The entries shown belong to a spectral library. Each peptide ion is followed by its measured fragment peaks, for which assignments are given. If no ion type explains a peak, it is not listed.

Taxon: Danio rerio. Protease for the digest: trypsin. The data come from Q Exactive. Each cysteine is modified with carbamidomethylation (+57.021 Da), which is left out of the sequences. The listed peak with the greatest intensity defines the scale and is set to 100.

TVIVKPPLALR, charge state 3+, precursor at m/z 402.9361
84.081 | 19.5 imm(K-NH3)
86.097 | 72.9 imm(L/I)
173.128 | 100.0 a2+
175.119 | 13.6 y1+
185.164 | 19.7 int VI-CO
201.123 | 17.8 b2+
213.160 | 6.0 int VI
228.170 | 7.7 int VK
271.175 | 2.8 y2-NH3+
285.191 | 3.2 y5++
288.203 | 7.4 y2+
333.718 | 15.5 y6++
359.240 | 4.1 y3+
397.766 | 3.3 y7++
569.376 | 15.9 y5+
649.404 | 2.8 y6-NH3+
666.428 | 51.3 y6+
794.524 | 9.5 y7+
Estimated confidence: 0.99